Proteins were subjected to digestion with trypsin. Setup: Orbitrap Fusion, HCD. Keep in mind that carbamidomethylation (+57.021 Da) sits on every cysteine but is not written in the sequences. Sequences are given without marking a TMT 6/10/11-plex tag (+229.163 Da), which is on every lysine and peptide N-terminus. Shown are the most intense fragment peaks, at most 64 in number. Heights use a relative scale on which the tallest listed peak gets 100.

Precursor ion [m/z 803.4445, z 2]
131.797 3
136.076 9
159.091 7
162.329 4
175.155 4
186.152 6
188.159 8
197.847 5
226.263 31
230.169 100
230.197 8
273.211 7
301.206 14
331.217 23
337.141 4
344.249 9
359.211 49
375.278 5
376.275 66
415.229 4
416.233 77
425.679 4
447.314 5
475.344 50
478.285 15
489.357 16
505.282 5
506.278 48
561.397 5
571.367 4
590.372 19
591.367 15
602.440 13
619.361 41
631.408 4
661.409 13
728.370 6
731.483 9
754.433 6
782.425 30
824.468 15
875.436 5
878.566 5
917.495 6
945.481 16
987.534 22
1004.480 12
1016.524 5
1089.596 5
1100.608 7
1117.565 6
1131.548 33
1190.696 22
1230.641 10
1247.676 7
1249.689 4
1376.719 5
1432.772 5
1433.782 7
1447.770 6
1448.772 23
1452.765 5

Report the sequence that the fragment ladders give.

The precursor appears at m/z 803.4445 with charge 2+; its neutral mass is 1604.874 Da.

The y series goes from the C-terminus, and its starting value is water plus a proton (19.018):
y1 376.275: +357.257 = K(+229.16)
y2 475.344: +99.069 = V
y3 590.372: +115.028 = D
y4 661.409: +71.037 = A
y5 824.468: +163.059 = Y
y6 987.534: +163.066 = Y
y7 1100.608: +113.074 = L/I
y8 1247.676: +147.068 = F
Remaining mass between the last y ion and MH+: 358.21 = E with the terminal +229.16

Take a proton (1.007) as the start and read the b series from the N-terminus:
b1 359.211: +358.204 = E with the terminal +229.16
b2 506.278: +147.067 = F
b3 619.361: +113.083 = L/I
b4 782.425: +163.064 = Y
b5 945.481: +163.056 = Y
b6 1016.524: +71.043 = A
b7 1131.548: +115.024 = D
The gap from the last b ion to the whole peptide (MH+, less water) is 456.32, which corresponds to possibly K(+229.16) + V

The peptide EFIYYADVK is the match, with a theoretical mass of 1604.886 Da. The steps do not tell L from I, so the letters chosen there are not shown by the ladders.

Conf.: 90%
Peak annotations:
* 230.169 = intact tag
* 376.275 = y1
* 475.344 = y2
* 359.211 = b1
* 506.278 = b2
* 619.361 = b3
* 1131.548 = b7
* 782.425 = b4
* 331.217 = a1
* 987.534 = y6
* 590.372 = y3
* 945.481 = b5
* 591.367 = a3
* 824.468 = y5
* 478.285 = a2
* 661.409 = y4
* 1230.641 = b8
* 136.076 = Imm-Y
* 1100.608 = y7
* 1247.676 = y8
* 917.495 = a5
* 754.433 = a4
* 1016.524 = b6